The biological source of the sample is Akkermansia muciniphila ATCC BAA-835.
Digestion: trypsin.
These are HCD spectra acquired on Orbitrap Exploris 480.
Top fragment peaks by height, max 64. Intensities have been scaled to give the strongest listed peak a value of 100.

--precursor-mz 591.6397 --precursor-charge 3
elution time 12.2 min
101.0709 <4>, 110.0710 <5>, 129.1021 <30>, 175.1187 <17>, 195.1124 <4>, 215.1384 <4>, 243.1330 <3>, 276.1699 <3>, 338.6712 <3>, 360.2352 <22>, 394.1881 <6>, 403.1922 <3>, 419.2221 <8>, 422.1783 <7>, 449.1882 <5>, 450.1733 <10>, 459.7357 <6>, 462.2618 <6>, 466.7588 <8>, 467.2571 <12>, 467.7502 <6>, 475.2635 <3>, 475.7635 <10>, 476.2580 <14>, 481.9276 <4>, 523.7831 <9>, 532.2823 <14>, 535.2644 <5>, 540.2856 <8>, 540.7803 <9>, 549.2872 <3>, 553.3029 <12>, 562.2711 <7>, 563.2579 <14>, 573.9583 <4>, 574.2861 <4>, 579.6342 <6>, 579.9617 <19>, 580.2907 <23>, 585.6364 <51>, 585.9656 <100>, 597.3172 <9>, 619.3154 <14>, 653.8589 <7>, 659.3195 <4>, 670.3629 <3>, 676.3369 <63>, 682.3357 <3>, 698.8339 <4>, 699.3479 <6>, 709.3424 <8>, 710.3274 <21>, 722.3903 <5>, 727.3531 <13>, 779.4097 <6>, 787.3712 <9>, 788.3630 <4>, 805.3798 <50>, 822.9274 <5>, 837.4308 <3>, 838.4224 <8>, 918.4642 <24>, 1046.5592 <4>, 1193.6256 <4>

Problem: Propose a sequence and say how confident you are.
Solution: QSNHLFKLEGSGDGKR (0.99)

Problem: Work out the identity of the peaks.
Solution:
  175.1187 y1
  360.2352 y3
  475.2635 y4
  532.2823 y5
  619.3154 y6
  676.3369 y7
  338.6712 y7(2+)
  805.3798 y8
  403.1922 y8(2+)
  918.4642 y9
  459.7357 y9(2+)
  1046.5592 y10
  523.7831 y10(2+)
  1193.6256 y11
  597.3172 y11(2+)
  653.8589 y12(2+)
  722.3903 y13(2+)
  481.9276 y13(3+)
  779.4097 y14(2+)
  822.9274 y15(2+)
  727.3531 b6
  549.2872 b9(2+)
  787.3712 y8-18
  394.1881 y8-18(2+)
  449.1882 b4-18
  450.1733 b4-17
  562.2711 b5-18
  563.2579 b5-17
  709.3424 b6-18
  710.3274 b6-17
  837.4308 b7-18
  838.4224 b7-17
  419.2221 b7-18(2+)
  475.7635 b8-18(2+)
  476.2580 b8-17(2+)
  540.2856 b9-18(2+)
  540.7803 b9-17(2+)
  698.8339 b13-17(2+)
  101.0709 a1
  585.6364 prec-18(3+)
  585.9656 prec-17(3+)
  215.1384 LE-28 internal
  243.1330 LE internal
  276.1699 FK internal
  110.0710 H immonium